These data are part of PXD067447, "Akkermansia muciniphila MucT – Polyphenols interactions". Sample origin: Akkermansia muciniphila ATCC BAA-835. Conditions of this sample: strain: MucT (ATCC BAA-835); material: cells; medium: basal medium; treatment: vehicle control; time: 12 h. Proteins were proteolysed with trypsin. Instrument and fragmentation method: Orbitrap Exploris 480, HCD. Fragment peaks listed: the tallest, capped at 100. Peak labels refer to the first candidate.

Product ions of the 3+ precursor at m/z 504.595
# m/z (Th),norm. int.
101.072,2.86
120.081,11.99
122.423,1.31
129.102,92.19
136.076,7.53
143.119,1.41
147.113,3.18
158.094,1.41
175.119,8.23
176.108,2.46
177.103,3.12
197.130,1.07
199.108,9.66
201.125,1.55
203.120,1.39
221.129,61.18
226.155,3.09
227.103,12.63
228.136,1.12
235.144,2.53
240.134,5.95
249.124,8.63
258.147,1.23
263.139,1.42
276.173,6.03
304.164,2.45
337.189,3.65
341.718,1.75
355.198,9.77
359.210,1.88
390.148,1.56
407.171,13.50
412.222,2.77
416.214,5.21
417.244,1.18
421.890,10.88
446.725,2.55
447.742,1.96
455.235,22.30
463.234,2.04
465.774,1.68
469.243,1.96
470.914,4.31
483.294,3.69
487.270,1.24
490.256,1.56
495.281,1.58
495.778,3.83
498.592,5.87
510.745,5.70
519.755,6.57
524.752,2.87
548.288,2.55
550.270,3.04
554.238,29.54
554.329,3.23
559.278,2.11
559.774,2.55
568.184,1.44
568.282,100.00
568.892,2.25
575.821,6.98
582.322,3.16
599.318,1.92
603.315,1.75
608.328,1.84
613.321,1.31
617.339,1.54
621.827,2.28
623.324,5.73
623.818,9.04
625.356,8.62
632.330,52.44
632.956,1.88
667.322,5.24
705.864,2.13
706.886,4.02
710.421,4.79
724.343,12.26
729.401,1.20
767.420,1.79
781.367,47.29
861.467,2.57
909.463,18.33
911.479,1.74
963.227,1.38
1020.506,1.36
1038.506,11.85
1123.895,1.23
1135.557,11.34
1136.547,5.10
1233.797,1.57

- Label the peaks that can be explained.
  m/z 120.081: Imm-F
m/z 158.094: y1-NH3
m/z 175.119: y1
m/z 199.108: int PE-CO
m/z 221.129: a2
m/z 226.155: int KP
m/z 227.103: int PE
m/z 228.136: int GGL
m/z 240.134: int EK-H2O
m/z 249.124: b2
m/z 258.147: int EK
m/z 276.173: int FK
m/z 304.164: y2
m/z 337.189: int KPE-H2O
m/z 355.198: int KPE
m/z 359.210: b3-H2O
m/z 390.148: y3-NH3
m/z 407.171: y3
m/z 412.222: int PEKG
m/z 421.890: y11^3
m/z 446.725: y8-NH3^2
m/z 455.235: y8^2
m/z 469.243: int PEKGG
m/z 470.914: y12^3
m/z 483.294: int KPEK
m/z 498.592: parent-H2O^3
m/z 510.745: y9-H2O^2
m/z 519.755: y9^2
m/z 554.238: y4
m/z 559.278: y10-H2O^2
m/z 559.774: y10-NH3^2
m/z 568.282: y10^2
m/z 582.322: int PEKGGL
m/z 603.315: b5
m/z 623.324: y11-H2O^2
m/z 623.818: y11-NH3^2
m/z 632.330: y11^2
m/z 667.322: y5
m/z 705.864: y12^2
m/z 724.343: y6
m/z 781.367: y7
m/z 909.463: y8
m/z 1038.506: y9
m/z 1135.557: y10

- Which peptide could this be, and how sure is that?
  TFKPEKGGLFCER
Probability correct: 0.99